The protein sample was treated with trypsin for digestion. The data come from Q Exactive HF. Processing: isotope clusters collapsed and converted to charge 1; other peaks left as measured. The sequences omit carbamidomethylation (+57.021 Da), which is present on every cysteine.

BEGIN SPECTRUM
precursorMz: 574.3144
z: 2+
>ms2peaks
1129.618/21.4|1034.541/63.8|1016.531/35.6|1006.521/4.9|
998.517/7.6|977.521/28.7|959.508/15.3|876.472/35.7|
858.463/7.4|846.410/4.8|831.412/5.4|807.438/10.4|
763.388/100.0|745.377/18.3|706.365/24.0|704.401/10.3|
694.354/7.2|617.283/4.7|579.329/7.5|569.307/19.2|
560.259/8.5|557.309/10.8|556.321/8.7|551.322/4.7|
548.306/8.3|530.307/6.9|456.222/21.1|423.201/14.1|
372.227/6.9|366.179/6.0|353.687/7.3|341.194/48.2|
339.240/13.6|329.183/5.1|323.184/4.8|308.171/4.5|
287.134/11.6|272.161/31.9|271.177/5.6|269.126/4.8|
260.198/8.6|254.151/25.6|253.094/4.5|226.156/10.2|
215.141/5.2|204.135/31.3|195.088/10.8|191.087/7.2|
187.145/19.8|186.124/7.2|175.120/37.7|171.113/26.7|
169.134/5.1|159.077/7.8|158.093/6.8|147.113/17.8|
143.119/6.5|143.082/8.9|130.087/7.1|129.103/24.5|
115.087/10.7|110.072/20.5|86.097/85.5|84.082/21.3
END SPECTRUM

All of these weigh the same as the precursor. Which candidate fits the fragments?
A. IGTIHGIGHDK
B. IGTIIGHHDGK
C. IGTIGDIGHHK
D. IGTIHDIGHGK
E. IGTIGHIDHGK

Option E.

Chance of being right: 99%
Fragment annotation: 763.388: y7+ | 86.097: imm L/I | 1034.541: y10+ | 341.194: y3+ | 876.472: y8+ | 1016.531: y10-H2O+ | 272.161: b3+ | 204.135: y2+ | 977.521: y9+ | 171.113: b2+ | 254.151: b3-H2O+ | 129.103: y1-H2O+ | 706.365: y6+ | 84.082: imm K-NH3 | 456.222: y4+ | 110.072: imm H | 187.145: int. TI-CO | 569.307: y5+ | 745.377: y7-H2O+ | 147.113: y1+ | 959.508: y9-H2O+ | 423.201: int. GHID | 195.088: int. GH | 807.438: b8+ | 159.077: int. GT | 579.329: b6+ | 858.463: y8-H2O+ | 353.687: y6++ | 186.124: y2-H2O+ | 130.087: y1-NH3+ | 143.119: a2+ | 366.179: int. HID | 215.141: int. TI | 329.183: int. GTIG | 323.184: y3-H2O+ | 253.094: int. DH | 308.171: int. IGH